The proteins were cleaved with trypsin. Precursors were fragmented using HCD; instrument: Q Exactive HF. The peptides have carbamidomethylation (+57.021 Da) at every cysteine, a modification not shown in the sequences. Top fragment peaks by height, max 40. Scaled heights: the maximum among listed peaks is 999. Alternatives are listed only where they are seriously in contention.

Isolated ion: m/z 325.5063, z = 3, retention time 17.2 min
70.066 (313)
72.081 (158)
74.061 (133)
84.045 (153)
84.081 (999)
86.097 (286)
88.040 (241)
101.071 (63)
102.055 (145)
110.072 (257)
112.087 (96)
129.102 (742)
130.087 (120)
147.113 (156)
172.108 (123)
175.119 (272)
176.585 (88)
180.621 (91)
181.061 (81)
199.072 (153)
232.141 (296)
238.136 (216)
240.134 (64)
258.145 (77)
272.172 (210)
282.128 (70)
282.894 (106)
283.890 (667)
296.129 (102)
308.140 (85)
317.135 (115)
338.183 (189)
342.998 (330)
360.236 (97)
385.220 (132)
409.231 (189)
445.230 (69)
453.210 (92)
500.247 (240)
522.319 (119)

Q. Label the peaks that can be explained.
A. 175.119 (y1+), 232.141 (y2+), 360.236 (y3+), 180.621 (y3++), 238.136 (y4++), 385.220 (b3+), 500.247 (b4+), 308.140 (b5++), 172.108 (y3-NH3++), 84.081 (immonium K-NH3), 86.097 (immonium L/I), 88.040 (immonium D), 112.087 (immonium R-NH3)

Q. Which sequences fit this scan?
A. RIDDDKGR [confident]

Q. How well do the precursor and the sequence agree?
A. Referenced to the computed m/z of 325.5053, the error is +3.0 ppm.

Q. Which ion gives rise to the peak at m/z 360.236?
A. The peak at m/z 360.236 comes from y3+, that is, the last 3 residues (KGR), charge 1+.

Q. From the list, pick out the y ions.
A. y1, y2, y3 and y4.